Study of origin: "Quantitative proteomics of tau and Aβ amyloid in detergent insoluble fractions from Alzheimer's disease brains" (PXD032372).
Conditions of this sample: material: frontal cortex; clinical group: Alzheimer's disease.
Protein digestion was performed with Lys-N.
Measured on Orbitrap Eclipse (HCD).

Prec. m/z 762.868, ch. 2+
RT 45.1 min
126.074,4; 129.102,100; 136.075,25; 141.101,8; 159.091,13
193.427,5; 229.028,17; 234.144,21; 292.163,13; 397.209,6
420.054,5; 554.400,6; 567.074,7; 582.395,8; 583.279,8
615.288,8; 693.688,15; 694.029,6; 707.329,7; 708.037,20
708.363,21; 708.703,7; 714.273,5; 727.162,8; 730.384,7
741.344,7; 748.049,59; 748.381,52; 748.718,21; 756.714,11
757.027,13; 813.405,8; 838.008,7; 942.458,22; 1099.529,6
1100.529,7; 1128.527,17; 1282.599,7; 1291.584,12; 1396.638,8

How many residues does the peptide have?
Peptide length = 12 residues.

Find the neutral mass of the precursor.
1523.721 Da [(m/z − 1.00728) × 2].

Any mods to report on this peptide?
No, none to report.

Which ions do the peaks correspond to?
| m/z | ion |
|---|---|
| 234.144 | y2 +KS |
| 397.209 | y3 +Y |
| 583.279 | y4 +W |
| 1282.599 | y10 |
| 1396.638 | y11 +N |
| 813.405 | b7 |
| 942.458 | b8 +E |
| 1128.527 | b9 +W |
| 1291.584 | b10 +Y |
| 1100.529 | a9 |
| 136.075 | imm(Y) |
| 159.091 | imm(W) |

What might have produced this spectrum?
{"KNLQEAEEWYKS": "99%"}

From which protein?
Vimentin (VIM, P08670), residues 282 to 293; the same sequence is also encoded elsewhere (other genes: 1).

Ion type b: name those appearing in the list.
b7, b8, b9 and b10.

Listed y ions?
y2, y3, y4, y10 and y11.